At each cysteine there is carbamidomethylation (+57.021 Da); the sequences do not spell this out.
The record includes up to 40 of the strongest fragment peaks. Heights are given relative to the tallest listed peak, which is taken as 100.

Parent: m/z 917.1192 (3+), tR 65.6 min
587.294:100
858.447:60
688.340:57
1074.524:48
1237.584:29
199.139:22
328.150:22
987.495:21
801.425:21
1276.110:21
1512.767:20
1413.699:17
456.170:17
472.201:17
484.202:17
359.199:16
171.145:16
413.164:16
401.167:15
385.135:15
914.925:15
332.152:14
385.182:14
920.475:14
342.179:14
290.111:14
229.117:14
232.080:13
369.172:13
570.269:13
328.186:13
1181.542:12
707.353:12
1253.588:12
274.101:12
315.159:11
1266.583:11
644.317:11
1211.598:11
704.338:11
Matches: {"VVETFIDRD(-h2o)LGDAVYSEGLTPMSPR": "very low, 25%", "VVETFID(-h2o)RDLGDAVYSEGLTPMSPR": "very low, 25%", "VVETFIDRDLGD(-h2o)AVYSEGLTPMSPR": "very low, 25%", "VVET(-h2o)FIDRDLGDAVYSEGLTPMSPR": "very low, 10%"}
The site of the modification is ambiguous.
Peaks accounted for (first sequence):
229.117  VE internal
274.101  SEG internal
328.186  b3
342.179  y3-NH3
359.199  y3
570.269  y5-NH3
587.294  y5
688.340  y6
704.338  y13(2+)
707.353  b13(2+)
801.425  y7
858.447  y8
987.495  y9
1074.524  y10
1211.598  y22(2+)
1237.584  y11
1276.110  y23(2+)
1413.699  b13
1512.767  b14

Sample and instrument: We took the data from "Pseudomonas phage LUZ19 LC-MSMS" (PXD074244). Sample organism: Pseudomonas phage LUZ19. Digestion: trypsin. Analysis was carried out on impact II.